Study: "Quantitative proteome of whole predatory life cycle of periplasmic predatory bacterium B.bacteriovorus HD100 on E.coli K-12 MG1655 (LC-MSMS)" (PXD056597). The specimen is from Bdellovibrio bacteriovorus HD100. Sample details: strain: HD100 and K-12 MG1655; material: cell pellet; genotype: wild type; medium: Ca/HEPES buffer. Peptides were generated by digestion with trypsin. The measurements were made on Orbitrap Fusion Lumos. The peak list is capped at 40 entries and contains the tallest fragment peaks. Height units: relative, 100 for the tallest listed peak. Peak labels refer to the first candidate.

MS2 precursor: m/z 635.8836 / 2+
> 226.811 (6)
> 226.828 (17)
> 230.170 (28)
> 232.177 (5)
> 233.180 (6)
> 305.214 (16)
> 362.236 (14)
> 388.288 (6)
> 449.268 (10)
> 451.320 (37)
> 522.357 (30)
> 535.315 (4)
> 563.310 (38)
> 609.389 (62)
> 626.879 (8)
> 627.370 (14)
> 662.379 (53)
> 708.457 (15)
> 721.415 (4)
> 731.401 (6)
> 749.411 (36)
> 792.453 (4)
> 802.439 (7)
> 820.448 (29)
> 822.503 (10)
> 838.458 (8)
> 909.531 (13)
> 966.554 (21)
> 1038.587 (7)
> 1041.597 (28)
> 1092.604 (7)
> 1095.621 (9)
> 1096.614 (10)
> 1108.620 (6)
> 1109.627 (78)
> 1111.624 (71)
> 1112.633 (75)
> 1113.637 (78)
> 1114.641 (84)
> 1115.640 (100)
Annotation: 451.320 = y1; 522.357 = y2; 609.389 = y3; 708.457 = y4; 822.503 = y5; 909.531 = y6; 362.236 = b1; 449.268 = b2; 563.310 = b3; 662.379 = b4; 749.411 = b5; 820.448 = b6; 731.401 = b5-18; 802.439 = b6-18; 535.315 = a3; 721.415 = a5; 792.453 = a6; 626.879 = precursor-18(2+); 627.370 = precursor-17(2+); 305.214 = intact tag
Putative IDs:
  [TMTpro]-GSNVSAK[TMTpro] | 0.99
Mods: a TMTpro tag on the N-terminus and a TMTpro tag on K7
Chemical formula: C42[13C]14H97N11[15N]4O17
Calculated monoisotopic mass: 1269.7538 Da
Precursor error: -0.9 ppm
Intensity explained: 39%
Bonds covered: 6 of 6
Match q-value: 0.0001
Neutral mass: 1269.753 Da